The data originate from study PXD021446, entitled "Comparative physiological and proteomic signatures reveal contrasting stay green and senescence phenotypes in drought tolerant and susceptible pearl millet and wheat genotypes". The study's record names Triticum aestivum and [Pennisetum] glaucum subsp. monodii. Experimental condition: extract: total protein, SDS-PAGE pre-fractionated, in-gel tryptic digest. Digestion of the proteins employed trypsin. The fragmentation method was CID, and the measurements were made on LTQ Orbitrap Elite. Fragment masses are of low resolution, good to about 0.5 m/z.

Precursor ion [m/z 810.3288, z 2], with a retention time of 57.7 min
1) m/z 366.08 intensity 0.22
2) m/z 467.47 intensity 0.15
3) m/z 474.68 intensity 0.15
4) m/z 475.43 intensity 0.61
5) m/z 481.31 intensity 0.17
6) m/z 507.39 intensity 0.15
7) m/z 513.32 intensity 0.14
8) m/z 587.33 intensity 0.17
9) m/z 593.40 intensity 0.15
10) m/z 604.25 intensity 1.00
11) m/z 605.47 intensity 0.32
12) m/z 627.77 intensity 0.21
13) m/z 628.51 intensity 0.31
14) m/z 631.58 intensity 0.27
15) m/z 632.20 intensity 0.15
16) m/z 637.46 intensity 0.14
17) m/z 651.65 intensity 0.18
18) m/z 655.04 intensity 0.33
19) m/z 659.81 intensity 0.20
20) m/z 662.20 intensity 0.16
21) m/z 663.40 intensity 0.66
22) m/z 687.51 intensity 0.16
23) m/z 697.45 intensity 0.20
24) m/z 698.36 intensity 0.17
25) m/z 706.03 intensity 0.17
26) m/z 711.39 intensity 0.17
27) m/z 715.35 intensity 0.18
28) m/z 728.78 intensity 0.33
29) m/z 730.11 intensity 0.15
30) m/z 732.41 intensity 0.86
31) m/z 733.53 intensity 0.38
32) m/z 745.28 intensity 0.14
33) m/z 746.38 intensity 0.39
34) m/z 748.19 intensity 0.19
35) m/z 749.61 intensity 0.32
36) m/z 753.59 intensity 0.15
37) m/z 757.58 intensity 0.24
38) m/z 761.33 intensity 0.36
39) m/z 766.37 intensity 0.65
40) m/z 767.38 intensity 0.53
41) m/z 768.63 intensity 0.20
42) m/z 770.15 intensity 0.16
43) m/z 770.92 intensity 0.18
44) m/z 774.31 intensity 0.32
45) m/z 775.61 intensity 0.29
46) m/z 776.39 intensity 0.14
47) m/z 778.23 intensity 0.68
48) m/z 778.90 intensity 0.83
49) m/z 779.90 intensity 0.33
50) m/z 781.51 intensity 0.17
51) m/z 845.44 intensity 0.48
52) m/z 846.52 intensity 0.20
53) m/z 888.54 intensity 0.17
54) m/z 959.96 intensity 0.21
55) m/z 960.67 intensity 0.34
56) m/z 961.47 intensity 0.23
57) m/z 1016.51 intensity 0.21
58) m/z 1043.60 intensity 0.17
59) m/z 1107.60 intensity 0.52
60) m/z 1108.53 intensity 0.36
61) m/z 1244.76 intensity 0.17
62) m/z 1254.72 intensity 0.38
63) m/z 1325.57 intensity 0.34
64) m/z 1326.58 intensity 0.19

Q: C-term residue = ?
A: R, arginine.

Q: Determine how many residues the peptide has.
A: A total of 13 residues.

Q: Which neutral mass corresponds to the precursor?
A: 1618.643 Da; that is (m/z − 1.00728) times 2.

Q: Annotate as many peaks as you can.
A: 475.43: y4 | 604.25: y5 | 732.41: y6 | 845.44: y7 | 960.67: y8 | 1107.60: y9 | 1254.72: y10 | 1325.57: y11 | 663.40: y11(2+) | 728.78: y12(2+) | 366.08: b3 | 513.32: b4 | 888.54: b7 | 1016.51: b8 | 587.33: y5-NH3 | 715.35: y6-NH3 | 632.20: a5 | 733.53: y6 iso1 | 846.52: y7 iso1 | 961.47: y8 iso1 | 1108.53: y9 iso1 | 1326.58: y11 iso1

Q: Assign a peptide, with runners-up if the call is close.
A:
1) YMAM[+15.9949]M[+15.9949]DLQEGNER 99%

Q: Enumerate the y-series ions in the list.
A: y4, y5, y6, y7, y8, y9, y10, y11 and y12.

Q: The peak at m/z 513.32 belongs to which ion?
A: Identity of m/z 513.32: b4 - the first 4 residues (YMAM), charge 1+.